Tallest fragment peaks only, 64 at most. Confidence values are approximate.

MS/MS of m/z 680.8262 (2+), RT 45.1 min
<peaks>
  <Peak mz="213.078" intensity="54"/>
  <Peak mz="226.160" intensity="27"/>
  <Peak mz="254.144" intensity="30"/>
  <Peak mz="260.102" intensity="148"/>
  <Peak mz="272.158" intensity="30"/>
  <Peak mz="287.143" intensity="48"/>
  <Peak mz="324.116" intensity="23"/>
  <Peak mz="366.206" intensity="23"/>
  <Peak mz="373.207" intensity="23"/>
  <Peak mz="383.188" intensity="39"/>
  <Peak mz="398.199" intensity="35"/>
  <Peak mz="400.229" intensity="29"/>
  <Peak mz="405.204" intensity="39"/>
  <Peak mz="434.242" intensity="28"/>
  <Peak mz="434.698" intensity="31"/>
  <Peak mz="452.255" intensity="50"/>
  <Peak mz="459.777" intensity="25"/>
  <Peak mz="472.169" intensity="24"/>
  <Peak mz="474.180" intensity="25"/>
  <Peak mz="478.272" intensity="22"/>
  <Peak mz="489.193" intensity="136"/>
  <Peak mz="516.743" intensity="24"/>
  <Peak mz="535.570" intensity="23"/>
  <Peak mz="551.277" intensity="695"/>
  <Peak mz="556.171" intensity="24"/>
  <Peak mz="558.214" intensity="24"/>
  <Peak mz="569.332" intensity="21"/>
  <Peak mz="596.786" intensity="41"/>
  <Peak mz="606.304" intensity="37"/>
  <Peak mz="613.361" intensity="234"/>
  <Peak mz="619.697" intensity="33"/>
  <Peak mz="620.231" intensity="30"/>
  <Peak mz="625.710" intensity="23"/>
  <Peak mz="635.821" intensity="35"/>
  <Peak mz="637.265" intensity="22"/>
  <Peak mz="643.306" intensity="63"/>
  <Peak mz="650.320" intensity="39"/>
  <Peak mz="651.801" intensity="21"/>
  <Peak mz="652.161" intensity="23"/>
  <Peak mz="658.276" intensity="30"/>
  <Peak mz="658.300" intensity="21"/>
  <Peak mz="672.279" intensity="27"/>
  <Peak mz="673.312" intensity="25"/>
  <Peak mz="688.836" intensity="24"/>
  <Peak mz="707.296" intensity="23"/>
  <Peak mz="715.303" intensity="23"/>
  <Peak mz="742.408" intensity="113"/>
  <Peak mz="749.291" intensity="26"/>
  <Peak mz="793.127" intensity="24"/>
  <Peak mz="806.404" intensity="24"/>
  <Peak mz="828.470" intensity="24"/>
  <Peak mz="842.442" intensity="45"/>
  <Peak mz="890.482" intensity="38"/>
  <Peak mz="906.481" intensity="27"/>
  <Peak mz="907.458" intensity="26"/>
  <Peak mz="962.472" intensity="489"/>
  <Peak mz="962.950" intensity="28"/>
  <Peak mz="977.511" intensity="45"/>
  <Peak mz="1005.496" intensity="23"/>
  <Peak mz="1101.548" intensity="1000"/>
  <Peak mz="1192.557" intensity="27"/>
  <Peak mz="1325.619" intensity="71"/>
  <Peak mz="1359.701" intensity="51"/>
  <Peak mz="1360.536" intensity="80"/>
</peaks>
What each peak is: b2 at 260.102, int. PDFE at 489.193, y9^2 at 551.277, y10-H2O^2 at 606.304, y5 at 613.361, y6 at 742.408, y9 at 1101.548
What it could be:
1. MQPDFEPVIER: 80%
Precursor neutral mass: 1359.638 Da

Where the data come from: Proteolysis: trypsin.